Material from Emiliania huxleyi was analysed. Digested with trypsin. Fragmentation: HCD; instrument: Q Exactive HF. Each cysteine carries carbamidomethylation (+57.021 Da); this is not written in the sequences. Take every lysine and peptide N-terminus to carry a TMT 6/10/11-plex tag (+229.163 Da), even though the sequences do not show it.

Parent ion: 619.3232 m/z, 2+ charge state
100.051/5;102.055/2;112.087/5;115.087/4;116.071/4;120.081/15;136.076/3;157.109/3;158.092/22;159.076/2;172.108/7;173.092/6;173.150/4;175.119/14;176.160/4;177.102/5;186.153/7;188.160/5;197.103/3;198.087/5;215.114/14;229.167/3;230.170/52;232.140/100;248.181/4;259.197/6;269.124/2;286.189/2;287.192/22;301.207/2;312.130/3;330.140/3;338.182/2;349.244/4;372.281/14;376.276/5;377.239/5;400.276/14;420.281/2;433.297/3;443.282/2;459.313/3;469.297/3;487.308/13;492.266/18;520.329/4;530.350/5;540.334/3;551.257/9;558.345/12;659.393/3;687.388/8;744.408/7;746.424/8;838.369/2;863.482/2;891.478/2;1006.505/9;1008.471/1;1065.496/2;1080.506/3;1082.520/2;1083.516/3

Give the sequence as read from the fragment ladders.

Precursor neutral mass is 1236.632 Da (m/z 619.3232, charge state 2+).

y-ion ladder, read starting at the C-terminus, from H2O plus a proton (19.018):
y1 175.119: +156.101 = R
y2 232.140: +57.021 = G
y? 551.257: +319.117 = a gap that this step does not resolve
y? 838.369: +287.112 = a mass that would fit T + W
Delta (MH+ - last y): 399.27 = a mass that would fit A + V, or G + L/I, after taking off the terminal +229.16

b series, N-terminal end first, starting from the mass of a proton (1.007):
b1 287.192: +286.185 = G with the terminal +229.16
b2 400.276: +113.084 = L/I
b3 487.308: +87.032 = S
b4 558.345: +71.037 = A
b5 687.388: +129.043 = E
b6 744.408: +57.020 = G
b7 891.478: +147.070 = F
b8 1006.505: +115.027 = D
MH+ minus water minus the last b ion: 213.12 = a mass that would fit G + R, or N + V

The match is the peptide GISAEGFDGR. Its calculated mass is 1236.630 Da. The steps do not tell L from I, so the letters chosen there are not shown by the ladders.

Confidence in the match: 0.99
Annotation: 102.055 (imm E) | 112.087 (imm R-NH3) | 120.081 (imm F) | 157.109 (y(1)-H2O) | 158.092 (y(1)-NH3) | 159.076 (internal SA) | 175.119 (y(1)) | 215.114 (y(2)-NH3) | 230.170 (whole tag) | 232.140 (y(2)) | 259.197 (a(1)) | 287.192 (b(1)) | 330.140 (y(3)-NH3) | 372.281 (a(2)) | 400.276 (b(2)) | 459.313 (a(3)) | 469.297 (b(3)-H2O) | 487.308 (b(3)) | 530.350 (a(4)) | 540.334 (b(4)-H2O) | 551.257 (y(5)) | 558.345 (b(4)) | 659.393 (a(5)) | 687.388 (b(5)) | 744.408 (b(6)) | 838.369 (y(8)) | 863.482 (a(7)) | 891.478 (b(7)) | 1006.505 (b(8))